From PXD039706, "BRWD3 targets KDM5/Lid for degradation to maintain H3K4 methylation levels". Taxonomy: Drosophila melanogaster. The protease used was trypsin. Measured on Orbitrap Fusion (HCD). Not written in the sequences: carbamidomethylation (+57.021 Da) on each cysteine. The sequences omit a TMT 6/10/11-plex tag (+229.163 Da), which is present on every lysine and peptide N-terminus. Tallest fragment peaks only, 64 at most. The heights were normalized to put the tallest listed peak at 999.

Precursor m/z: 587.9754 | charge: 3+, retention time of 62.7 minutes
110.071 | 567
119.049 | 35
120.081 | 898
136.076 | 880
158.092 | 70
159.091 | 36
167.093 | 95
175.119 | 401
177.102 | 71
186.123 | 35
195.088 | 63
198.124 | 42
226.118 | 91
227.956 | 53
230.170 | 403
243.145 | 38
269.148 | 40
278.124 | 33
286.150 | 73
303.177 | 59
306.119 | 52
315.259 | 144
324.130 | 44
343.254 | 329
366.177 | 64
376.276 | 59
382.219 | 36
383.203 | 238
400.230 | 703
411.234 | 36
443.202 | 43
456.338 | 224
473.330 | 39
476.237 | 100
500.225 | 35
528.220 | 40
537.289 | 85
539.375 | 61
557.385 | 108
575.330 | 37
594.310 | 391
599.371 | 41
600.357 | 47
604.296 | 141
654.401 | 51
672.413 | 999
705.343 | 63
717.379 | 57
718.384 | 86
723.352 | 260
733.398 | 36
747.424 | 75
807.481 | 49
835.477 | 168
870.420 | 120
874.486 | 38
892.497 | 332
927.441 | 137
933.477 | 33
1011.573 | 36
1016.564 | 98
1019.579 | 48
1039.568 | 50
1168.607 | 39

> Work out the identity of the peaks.
- 110.071: imm(H)
- 120.081: imm(F)
- 136.076: imm(Y)
- 158.092: y1-NH3
- 167.093: internal GH-CO
- 175.119: y1
- 195.088: internal GH
- 198.124: internal PQ-CO
- 226.118: internal PQ
- 230.170: cleaved tag
- 269.148: y4(2+)
- 286.150: y2-NH3
- 303.177: y2
- 306.119: internal EGH-H2O
- 315.259: a1
- 324.130: internal EGH
- 343.254: b1
- 382.219: y3-H2O
- 383.203: y3-NH3
- 400.230: y3
- 456.338: b2
- 537.289: y4
- 539.375: b3-H2O
- 557.385: b3
- 594.310: y5
- 654.401: b4-H2O
- 672.413: b4
- 705.343: y6-H2O
- 723.352: y6
- 807.481: a5
- 835.477: b5
- 870.420: y7
- 874.486: b6-H2O
- 892.497: b6
- 927.441: y8
- 1011.573: a7
- 1039.568: b7
- 1168.607: b8

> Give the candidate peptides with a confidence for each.
ILTDYGFEGHPQR (99%)

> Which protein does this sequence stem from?
NADH dehydrogenase [ubiquinone] iron-sulfur protein 3, mitochondrial (ND-30, Q9VZU4), residues 189 to 201.